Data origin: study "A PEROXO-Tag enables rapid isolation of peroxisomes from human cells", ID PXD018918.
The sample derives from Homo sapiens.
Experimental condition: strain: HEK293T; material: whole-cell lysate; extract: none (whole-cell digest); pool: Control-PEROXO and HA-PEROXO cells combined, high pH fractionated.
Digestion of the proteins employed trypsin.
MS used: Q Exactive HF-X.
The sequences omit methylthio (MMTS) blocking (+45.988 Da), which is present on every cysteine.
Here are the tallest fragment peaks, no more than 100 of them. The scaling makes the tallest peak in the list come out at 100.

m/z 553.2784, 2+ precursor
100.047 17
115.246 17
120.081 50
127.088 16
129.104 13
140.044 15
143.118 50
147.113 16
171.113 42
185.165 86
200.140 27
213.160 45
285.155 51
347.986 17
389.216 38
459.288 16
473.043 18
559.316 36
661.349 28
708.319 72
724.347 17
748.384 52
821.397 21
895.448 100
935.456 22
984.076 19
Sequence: VANLCGINQK
Posterior probability: 0.99
PTMs: only the fixed ones; Chemical formula: C45H80N14O14S2; Monoisotopic mass: 1104.5420 Da; Precursor mass error: +0.2 ppm; Explained intensity: 40%; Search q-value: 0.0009; Order not fixed by the main ion series: V1-A2, G6-I7, N8-Q9
Annotation: y(1)-H2O = 129.104; a(2) = 143.118; y(1) = 147.113; b(2) = 171.113; b(3) = 285.155; y(3) = 389.216; y(5) = 559.316; y(6) = 708.319; y(7) = 821.397; y(8) = 935.456